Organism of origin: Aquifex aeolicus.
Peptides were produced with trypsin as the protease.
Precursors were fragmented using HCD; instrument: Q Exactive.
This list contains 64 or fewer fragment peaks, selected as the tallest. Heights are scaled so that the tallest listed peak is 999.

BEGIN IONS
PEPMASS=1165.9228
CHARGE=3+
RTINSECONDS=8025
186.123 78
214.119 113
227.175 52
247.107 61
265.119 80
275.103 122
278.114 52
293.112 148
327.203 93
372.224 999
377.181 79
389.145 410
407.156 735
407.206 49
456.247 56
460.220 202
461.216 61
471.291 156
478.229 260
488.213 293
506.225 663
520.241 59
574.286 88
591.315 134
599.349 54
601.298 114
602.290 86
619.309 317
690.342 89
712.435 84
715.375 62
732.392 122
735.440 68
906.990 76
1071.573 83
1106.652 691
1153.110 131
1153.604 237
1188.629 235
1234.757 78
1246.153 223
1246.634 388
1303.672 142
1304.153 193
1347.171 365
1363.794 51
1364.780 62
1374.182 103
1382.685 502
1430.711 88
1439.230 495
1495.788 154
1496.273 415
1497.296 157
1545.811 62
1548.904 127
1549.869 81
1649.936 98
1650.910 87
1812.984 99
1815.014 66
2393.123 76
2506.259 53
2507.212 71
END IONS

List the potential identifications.
EYNVIIASDN(deam)AYSEIYTGQEKPPSILQVPGAK
P(correct): 0.98
Other contenders: nothing close

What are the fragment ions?
186.123 internal-NV-CO
214.119 internal-NV
227.175 internal-II
265.119 a2
275.103 b2-H2O
278.114 internal-YN
293.112 b2
327.203 internal-NVI
372.224 y4
377.181 internal-YNV
389.145 b3-H2O
407.156 b3
471.291 y5
478.229 a4
488.213 b4-H2O
506.225 b4
591.315 a5
599.349 y6
601.298 b5-H2O
602.290 b5-NH3
619.309 b5
712.435 y7
715.375 b6-NH3
732.392 b6
906.990 y17 2+
1071.573 y20 2+
1106.652 y11
1153.110 y21 2+
1153.604 y21 2+ iso1
1188.629 y22 2+
1234.757 y12
1246.153 y23 2+
1303.672 y24 2+
1347.171 y25 2+
1363.794 y13
1374.182 y26-NH3 2+
1382.685 y26 2+
1430.711 y27-NH3 2+
1439.230 y27 2+
1495.788 y28 2+
1649.936 y16
1812.984 y17